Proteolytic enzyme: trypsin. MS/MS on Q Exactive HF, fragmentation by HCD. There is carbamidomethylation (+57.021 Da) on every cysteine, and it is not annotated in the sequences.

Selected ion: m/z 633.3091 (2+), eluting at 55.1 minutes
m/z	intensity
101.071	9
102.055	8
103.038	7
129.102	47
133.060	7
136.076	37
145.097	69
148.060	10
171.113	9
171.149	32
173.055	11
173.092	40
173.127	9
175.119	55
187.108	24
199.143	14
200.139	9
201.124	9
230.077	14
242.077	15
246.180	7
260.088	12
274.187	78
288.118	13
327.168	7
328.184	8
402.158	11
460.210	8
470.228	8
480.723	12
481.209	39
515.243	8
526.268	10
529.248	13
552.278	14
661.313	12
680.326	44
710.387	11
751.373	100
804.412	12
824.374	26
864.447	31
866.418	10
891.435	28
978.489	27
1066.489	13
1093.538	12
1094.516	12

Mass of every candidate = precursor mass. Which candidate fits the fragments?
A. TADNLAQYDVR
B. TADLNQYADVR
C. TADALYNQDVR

A
Matched ions (b and y): 12 for A, 8 for B and 6 for C.

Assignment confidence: 99%
Annotation: y_1 at 175.12; y_2 at 274.19; y_4 at 552.28; y_5 at 680.33; y_6 at 751.37; y_7 at 864.45; y_8 at 978.49; y_9 at 1093.54; b_2 at 173.09; b_3 at 288.12; b_4 at 402.16; b_5 at 515.24; a_2 at 145.10; internal DN at 230.08; immonium Q at 101.07; immonium Y at 136.08